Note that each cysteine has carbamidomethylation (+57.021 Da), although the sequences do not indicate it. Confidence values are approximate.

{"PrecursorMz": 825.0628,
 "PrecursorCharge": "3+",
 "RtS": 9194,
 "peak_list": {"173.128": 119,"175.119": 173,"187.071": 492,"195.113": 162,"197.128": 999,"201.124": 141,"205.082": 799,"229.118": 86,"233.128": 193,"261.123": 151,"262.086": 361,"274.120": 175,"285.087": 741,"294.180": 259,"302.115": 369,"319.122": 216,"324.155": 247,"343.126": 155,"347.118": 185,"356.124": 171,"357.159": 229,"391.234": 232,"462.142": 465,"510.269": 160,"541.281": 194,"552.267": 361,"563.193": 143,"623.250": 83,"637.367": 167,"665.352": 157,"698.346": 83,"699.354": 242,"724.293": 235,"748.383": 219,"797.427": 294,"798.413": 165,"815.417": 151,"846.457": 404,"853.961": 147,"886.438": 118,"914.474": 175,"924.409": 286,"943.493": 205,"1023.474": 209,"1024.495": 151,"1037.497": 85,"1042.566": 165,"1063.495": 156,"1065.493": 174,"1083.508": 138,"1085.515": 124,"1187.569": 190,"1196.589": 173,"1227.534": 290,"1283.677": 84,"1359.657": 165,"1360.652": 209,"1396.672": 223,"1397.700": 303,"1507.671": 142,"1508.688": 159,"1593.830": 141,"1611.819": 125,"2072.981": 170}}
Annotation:
mz,ion
187.07,y2-H2O+
197.13,b2+
205.08,y2+
294.18,b3+
324.16,int PPE
391.23,b4+
462.14,int CWD
552.27,int PPEID
563.19,int TCWD
637.37,b6+
665.35,int PPEIDI
797.43,b14++
853.96,b15++
914.47,b8+
1042.57,b9+
1187.57,y20++
1593.83,b14+
Proposed peptide: VPPPVFYNKPPEIDITCWDAD
Certainty: high
Modified residues: only the fixed ones; Explained intensity: 37%; Backbone bonds with an ion: 10 of 20; Protein's organism: Mus musculus; Cleavage: one end was not made by the enzyme; Residues whose order the peaks leave open: V5-F6, Y7-N8, P10-D14, T16-D19, A20-D21

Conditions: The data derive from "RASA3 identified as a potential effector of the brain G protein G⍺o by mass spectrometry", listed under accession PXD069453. Organism of origin: Mus musculus. Experimental condition: material: whole brain lysate immunoprecipitate; treatment: anti-Gαo IP, GDP; dose: 100 µM nucleotide; extract: gel plug in-gel tryptic digest. The sample was digested using trypsin. Measurements were performed with Q Exactive Plus as the instrument.